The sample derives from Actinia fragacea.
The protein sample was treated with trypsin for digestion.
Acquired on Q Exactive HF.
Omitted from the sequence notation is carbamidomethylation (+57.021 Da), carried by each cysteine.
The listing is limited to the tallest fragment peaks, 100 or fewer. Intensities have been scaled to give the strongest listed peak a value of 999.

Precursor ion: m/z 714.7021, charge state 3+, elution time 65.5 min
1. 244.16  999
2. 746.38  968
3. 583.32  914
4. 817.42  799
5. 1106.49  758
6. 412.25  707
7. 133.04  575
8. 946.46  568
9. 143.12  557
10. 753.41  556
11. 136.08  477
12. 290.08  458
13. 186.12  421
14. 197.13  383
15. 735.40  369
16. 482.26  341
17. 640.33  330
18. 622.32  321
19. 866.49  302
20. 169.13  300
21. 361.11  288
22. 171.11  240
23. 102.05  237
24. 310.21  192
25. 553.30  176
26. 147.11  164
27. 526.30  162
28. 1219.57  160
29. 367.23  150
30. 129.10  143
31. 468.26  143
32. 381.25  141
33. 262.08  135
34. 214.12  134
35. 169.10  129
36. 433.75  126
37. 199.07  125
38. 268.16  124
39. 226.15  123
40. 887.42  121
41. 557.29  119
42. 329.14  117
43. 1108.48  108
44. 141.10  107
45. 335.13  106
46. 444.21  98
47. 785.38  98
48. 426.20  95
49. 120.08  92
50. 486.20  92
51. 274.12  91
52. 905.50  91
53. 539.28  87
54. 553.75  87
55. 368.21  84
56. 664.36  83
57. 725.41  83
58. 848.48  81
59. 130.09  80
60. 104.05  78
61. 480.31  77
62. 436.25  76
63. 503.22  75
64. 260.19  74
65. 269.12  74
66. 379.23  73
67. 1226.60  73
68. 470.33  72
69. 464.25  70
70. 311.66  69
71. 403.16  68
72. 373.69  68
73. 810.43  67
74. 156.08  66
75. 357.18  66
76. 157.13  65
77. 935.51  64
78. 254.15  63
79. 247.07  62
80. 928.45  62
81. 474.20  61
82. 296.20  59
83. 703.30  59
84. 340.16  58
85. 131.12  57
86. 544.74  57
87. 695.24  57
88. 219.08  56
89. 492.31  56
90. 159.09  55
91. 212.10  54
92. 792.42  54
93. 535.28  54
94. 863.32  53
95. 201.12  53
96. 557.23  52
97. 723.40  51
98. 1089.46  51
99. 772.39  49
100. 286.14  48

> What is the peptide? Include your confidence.
AVPVLGDASLLCEAYGNPAPK
ID confidence: near certain, 99%

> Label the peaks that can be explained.
imm(E) at 102.05; y1-H2O at 129.10; y1-NH3 at 130.09; imm(C(cam)) at 133.04; imm(Y) at 136.08; int. PA-CO at 141.10; a2 at 143.12; y1 at 147.11; int. PA at 169.10; int. VP-CO at 169.13; b2 at 171.11; int. VP at 197.13; int. SL at 201.12; int. NP at 212.10; y2-H2O at 226.15; y2 at 244.16; int. CE-CO at 262.08; b3 at 268.16; int. GNP at 269.12; int. LC at 274.12; int. LGD at 286.14; int. CE at 290.08; int. VPV at 296.20; int. PVL at 310.21; int. YGN at 335.13; int. GNPA at 340.16; int. LGDA at 357.18; int. CEA at 361.11; b4 at 367.23; y7²⁺ at 373.69; int. LCE at 403.16; y4 at 412.25; int. LCEA at 474.20; b5 at 480.31; int. PVLGD at 482.26; y5 at 526.30; y10-H2O²⁺ at 544.74; int. PVLGDA at 553.30; y10²⁺ at 553.75; y6 at 583.32; b8 at 723.40; y7 at 746.38; b9-H2O at 792.42; b9 at 810.43; y8 at 817.42; b10-H2O at 905.50; y9-H2O at 928.45; y9 at 946.46; y10-NH3 at 1089.46; y10 at 1106.49; y11 at 1219.57